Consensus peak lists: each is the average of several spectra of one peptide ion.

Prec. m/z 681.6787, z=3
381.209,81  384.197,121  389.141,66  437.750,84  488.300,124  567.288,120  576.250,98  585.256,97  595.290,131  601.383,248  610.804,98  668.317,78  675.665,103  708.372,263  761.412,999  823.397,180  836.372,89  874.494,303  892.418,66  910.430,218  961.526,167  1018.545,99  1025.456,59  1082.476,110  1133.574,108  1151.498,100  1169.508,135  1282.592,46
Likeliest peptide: VFHPNIN(+0.98)SN(+0.98)GSIC(+57.02)LDILK, probability 0.98
Modifications: deamidation on N7, deamidation on N9 and carbamidomethylation on C13; Molecular formula: C90H143N23O29S; Calculated mass: 2042.0143 Da; Share of listed intensity explained: 96%
Fragment annotation: 381.209 is y6++ | 384.197 is b3 | 389.141 is int. C(+57.02)LD | 437.750 is y7++ | 488.300 is y4 | 567.288 is y10++ | 576.250 is b11-H2O++ | 585.256 is b11++ | 595.290 is b5 | 601.383 is y5 | 610.804 is y11++ | 668.317 is y12++ | 675.665 is parent-H2O+++ | 708.372 is b6 | 761.412 is y6 | 823.397 is b7 | 874.494 is y7 | 910.430 is b8 | 961.526 is y8 | 1018.545 is y9 | 1025.456 is b9 | 1082.476 is b10 | 1133.574 is y10 | 1151.498 is b11-H2O | 1169.508 is b11 | 1282.592 is b12

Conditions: In terms of species, the sample is from Zea mays. Acquired with CID fragmentation.